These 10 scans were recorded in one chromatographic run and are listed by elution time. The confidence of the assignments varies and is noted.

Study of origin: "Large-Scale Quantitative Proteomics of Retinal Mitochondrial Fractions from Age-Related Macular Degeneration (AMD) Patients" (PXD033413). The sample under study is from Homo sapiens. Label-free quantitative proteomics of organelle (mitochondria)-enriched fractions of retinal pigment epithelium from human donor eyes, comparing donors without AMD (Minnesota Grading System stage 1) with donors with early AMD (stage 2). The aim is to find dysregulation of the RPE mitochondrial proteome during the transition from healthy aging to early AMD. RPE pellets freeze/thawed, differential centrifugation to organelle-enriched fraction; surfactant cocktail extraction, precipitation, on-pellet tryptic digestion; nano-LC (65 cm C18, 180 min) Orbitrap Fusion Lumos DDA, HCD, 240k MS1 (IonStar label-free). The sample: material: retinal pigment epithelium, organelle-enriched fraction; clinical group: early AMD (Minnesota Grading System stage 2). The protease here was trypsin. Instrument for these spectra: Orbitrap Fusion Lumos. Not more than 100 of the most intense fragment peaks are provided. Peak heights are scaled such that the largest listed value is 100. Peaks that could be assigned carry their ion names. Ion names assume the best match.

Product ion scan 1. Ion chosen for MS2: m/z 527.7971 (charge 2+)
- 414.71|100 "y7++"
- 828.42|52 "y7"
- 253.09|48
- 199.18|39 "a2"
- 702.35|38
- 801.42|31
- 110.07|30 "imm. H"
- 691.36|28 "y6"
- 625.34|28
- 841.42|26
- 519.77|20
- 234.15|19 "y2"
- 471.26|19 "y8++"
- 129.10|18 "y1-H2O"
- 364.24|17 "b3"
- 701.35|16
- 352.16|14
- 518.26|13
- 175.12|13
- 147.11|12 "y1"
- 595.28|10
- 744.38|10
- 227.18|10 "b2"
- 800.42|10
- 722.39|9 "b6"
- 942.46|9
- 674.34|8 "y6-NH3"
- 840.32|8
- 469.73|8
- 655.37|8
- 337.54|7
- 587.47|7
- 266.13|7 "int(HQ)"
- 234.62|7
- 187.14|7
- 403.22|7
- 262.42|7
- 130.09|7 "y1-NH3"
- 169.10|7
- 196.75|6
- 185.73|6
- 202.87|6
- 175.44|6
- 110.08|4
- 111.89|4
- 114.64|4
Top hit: IIHQETVSK, secure
Theoretical neutral mass: 1053.5819 Da
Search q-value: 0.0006
From protein: Protein-L-isoaspartate O-methyltransferase domain-containing protein 2 (PCMTD2, Q9NV79)
Measured neutral mass: 1053.580 Da
Residues the ladder does not order: Q4-T6

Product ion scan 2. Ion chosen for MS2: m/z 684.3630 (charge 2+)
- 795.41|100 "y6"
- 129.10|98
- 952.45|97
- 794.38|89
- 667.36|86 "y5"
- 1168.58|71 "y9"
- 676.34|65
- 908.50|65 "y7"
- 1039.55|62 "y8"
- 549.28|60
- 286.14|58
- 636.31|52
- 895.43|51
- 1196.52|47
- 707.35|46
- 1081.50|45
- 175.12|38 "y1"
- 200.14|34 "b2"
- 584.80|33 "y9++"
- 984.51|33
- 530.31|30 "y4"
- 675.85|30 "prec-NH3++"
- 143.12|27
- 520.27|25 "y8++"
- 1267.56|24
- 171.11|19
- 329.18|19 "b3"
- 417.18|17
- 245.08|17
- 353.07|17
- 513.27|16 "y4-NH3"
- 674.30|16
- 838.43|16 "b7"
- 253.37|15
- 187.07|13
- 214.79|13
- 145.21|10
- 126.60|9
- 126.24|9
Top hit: AKEMLQHNQLR, secure
Theoretical neutral mass: 1366.7140 Da
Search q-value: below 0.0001
From protein: Retinol-binding protein 3 (RBP3, P10745)
Measured neutral mass: 1366.711 Da
Residues the ladder does not order: A1-K2, N8-L10
Looks chimeric with: VADEGTSASPGGYR, charge 2, m/z 683.81; its peaks: 171.11 is b2; 286.14 is b3; 549.28 is y5; 636.31 is y6; 707.35 is y7; 794.38 is y8; 952.45 is y10; 1196.52 is y12

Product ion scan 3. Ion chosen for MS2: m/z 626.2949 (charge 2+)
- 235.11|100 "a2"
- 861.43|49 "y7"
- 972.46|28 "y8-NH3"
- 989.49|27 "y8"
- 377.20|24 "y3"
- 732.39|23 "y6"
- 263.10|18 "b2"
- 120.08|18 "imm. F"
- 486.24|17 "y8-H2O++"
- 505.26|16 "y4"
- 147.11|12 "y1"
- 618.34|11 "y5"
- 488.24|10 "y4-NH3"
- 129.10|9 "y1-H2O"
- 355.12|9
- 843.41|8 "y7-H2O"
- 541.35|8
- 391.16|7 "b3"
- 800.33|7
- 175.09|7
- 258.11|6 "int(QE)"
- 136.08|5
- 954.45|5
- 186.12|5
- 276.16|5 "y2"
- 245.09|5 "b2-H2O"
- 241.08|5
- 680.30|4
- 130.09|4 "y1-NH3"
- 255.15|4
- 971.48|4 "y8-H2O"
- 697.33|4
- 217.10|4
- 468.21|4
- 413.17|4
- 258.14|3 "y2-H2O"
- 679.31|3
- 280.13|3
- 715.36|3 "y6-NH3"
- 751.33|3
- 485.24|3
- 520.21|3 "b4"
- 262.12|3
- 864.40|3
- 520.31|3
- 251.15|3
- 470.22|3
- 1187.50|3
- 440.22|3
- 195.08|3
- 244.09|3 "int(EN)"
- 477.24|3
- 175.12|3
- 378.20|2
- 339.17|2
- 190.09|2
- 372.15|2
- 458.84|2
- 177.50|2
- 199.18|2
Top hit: DFQENLQTEK, secure
Theoretical neutral mass: 1250.5779 Da
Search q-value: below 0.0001
From protein: Rod cGMP-specific 3',5'-cyclic phosphodiesterase subunit alpha (PDE6A, P16499)
Measured neutral mass: 1250.575 Da
Residues the ladder does not order: D1-F2

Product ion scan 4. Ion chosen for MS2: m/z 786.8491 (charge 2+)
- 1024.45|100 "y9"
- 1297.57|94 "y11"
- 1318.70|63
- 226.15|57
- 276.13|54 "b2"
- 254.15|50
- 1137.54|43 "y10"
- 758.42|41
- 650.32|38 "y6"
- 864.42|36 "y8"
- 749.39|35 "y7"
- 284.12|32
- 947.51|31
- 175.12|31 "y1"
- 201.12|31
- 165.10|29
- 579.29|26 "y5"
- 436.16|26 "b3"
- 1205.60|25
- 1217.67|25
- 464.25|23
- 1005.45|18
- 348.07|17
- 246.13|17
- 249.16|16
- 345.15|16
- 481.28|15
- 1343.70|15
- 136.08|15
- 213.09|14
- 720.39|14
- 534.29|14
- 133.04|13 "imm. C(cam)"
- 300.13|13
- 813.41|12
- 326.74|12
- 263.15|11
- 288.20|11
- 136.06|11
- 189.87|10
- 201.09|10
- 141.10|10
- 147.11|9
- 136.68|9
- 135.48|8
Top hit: FQC(cam)LC(cam)DVAFAGER, secure
Theoretical neutral mass: 1571.6861 Da
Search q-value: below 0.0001
From protein: Protein crumbs homolog 1 (CRB1, P82279)
Measured neutral mass: 1571.684 Da
Residues the ladder does not order: F1-Q2, F9-E12

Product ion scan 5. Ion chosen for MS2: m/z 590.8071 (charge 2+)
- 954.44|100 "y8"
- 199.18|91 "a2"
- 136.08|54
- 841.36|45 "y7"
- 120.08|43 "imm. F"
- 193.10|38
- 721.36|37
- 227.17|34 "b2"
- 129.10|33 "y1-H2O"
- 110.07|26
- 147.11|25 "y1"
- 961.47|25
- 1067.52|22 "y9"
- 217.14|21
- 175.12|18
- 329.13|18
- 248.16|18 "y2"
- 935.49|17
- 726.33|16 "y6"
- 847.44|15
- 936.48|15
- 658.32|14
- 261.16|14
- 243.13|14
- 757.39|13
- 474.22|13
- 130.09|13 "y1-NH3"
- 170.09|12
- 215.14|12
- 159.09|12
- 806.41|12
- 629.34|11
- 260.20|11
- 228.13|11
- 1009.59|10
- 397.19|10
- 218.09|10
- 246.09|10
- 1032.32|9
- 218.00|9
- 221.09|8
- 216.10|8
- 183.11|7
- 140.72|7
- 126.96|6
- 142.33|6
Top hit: LLLDDSFETK, secure
Theoretical neutral mass: 1179.6023 Da
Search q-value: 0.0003
From protein: Phosphatidylinositol 4-phosphate 3-kinase C2 domain-containing subunit alpha (PIK3C2A, O00443)
Measured neutral mass: 1179.600 Da
Residues the ladder does not order: D5-E8

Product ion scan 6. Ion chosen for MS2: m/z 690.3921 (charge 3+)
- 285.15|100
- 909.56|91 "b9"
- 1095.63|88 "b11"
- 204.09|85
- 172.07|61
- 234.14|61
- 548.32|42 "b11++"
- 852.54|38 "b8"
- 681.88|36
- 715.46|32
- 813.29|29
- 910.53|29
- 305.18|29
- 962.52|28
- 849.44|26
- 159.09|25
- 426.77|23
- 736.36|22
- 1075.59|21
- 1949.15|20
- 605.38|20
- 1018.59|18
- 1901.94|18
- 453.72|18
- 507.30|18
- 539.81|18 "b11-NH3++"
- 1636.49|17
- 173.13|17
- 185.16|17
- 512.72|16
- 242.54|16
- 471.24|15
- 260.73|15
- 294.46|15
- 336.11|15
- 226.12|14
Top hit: QAIKALLNGEGAINM(ox)VVRR, uncertain
Measured neutral mass: 2068.154 Da

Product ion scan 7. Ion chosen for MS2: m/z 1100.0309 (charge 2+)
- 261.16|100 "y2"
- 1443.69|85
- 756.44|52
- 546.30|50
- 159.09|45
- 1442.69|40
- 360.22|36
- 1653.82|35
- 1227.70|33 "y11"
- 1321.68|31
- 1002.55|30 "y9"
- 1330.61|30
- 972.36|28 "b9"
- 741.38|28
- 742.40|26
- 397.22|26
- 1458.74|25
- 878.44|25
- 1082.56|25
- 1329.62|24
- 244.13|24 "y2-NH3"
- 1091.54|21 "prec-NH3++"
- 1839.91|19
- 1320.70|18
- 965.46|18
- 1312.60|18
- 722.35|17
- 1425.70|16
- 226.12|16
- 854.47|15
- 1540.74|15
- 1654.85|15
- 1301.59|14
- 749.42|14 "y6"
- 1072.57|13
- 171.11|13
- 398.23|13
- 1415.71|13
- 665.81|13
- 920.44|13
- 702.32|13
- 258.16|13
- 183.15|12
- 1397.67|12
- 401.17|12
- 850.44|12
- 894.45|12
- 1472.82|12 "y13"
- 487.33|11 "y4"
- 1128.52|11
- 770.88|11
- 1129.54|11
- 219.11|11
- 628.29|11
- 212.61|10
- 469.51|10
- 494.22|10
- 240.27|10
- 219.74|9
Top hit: (pyro)-QATEGPC(cam)NMPKPGVFDLINK, probable
Theoretical neutral mass: 2198.0500 Da
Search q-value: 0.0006
From protein: Enoyl-CoA delta isomerase 2 (ECI2, O75521)
Measured neutral mass: 2198.047 Da
Residues the ladder does not order: Q1-C7, N8-M9, P10-K11, P12-V14, F15-D16, N19-K20

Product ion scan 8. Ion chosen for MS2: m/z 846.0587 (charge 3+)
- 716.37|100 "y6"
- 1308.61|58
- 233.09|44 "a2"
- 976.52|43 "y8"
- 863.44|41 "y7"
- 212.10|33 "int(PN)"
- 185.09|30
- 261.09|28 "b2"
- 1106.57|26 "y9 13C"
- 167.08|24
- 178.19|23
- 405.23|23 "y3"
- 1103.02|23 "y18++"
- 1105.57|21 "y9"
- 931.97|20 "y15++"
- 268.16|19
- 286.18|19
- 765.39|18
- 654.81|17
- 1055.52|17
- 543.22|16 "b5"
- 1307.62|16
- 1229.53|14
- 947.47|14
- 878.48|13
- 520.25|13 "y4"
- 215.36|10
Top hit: EMAPNMAEWDQKELFPVDVMR, secure
Theoretical neutral mass: 2535.1596 Da
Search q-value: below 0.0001
From protein: Isobutyryl-CoA dehydrogenase, mitochondrial (ACAD8, Q9UKU7)
Measured neutral mass: 2535.154 Da
Residues the ladder does not order: E1-M2, P4-N5, A7-K12, P16-V17, V19-R21

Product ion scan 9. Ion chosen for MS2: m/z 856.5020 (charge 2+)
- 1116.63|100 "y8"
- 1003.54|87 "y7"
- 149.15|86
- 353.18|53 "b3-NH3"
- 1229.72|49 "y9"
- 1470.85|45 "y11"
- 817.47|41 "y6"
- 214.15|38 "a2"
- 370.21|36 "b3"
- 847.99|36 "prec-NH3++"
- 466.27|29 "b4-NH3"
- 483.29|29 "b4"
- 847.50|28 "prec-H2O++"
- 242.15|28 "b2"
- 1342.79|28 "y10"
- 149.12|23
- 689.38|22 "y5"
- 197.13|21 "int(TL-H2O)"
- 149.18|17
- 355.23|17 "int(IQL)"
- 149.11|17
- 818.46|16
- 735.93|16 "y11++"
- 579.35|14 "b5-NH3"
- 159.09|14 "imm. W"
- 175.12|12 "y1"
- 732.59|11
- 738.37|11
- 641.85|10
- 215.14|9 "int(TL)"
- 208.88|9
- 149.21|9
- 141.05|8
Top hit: QIQLLLWKNWTLR, secure
Theoretical neutral mass: 1710.9933 Da
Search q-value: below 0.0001
From protein: Retinal-specific phospholipid-transporting ATPase ABCA4 (ABCA4, P78363)
Measured neutral mass: 1710.989 Da
Residues the ladder does not order: Q1-I2, N9-L12

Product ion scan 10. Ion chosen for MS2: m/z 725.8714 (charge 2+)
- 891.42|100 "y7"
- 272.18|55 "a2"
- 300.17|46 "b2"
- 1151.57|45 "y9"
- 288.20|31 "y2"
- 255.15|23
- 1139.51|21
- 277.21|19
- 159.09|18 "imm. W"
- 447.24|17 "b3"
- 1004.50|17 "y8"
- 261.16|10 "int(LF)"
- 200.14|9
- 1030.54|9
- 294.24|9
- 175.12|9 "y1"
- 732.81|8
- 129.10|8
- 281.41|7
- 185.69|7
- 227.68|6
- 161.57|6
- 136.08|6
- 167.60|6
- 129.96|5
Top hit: WLFLPFEDDLR, secure
Theoretical neutral mass: 1449.7293 Da
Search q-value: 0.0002
From protein: Nucleoredoxin-like protein 1 (NXNL1, Q96CM4)
Measured neutral mass: 1449.728 Da
Residues the ladder does not order: W1-L2, P5-D9